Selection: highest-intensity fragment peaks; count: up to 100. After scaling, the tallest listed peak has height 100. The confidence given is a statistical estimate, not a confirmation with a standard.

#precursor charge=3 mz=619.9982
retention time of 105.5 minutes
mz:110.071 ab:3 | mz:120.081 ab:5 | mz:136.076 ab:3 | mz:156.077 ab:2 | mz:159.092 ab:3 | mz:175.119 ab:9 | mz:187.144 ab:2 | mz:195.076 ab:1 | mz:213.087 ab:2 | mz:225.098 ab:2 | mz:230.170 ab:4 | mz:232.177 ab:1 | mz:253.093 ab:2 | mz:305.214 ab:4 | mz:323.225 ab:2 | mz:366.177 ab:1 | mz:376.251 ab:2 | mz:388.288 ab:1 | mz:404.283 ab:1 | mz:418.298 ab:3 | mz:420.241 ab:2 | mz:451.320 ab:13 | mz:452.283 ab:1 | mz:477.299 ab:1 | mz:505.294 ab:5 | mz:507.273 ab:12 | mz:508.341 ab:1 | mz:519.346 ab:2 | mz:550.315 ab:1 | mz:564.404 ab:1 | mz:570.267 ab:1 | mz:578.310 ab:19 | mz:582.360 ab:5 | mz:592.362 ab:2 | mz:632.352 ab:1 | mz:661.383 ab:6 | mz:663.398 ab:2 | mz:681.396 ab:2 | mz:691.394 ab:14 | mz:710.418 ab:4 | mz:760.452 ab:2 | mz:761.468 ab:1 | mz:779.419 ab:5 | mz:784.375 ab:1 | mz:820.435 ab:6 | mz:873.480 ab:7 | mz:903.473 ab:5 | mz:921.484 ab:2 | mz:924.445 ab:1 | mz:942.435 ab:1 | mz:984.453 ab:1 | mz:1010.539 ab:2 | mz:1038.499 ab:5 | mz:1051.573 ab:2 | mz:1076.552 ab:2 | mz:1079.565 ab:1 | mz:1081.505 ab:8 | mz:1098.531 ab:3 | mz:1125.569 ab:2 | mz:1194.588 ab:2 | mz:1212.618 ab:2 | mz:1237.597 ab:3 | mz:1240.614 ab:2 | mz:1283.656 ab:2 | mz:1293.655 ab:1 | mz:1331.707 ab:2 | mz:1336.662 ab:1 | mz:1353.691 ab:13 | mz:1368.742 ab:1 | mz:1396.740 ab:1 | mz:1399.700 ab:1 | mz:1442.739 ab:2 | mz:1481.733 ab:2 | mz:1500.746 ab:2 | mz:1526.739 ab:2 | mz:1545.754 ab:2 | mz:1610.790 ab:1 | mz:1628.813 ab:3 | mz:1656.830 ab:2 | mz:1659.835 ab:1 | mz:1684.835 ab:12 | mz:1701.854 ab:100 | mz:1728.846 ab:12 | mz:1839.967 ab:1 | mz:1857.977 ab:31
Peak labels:
ion	m/z
precursor+	1857.977
y12+	1353.691
y1+	175.119
y9-NH3+	1081.505
b4+	661.383
imm F	120.081
b2+	505.294
y6+	779.419
whole tag	305.214
y9+	1098.531
imm W	159.092
y11-NH3+	1237.597
b1+	376.251
a8+	1051.573
b10+	1283.656
b5+	760.452
b11+	1396.740
b8+	1079.565
y12-NH3+	1336.662
y5+	632.352
a11+	1368.742
y8-NH3+	984.453
a2+	477.299
Candidate peptides:
- [+304.2071]-AEVGVPAEFGIWTR, carrying a sodium ion in place of a proton (+21.982 Da) at an undetermined site - 90%
Protein match: Filamin-A (Flna, Q8BTM8)

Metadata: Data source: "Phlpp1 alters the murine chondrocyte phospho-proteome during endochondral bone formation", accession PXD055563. The sample was taken from Mus musculus. Recorded for this sample: material: chondrocytes; extract: total protein (unenriched); fraction: 06. The peptides come from proteins digested with trypsin. Measured on Orbitrap Fusion Lumos.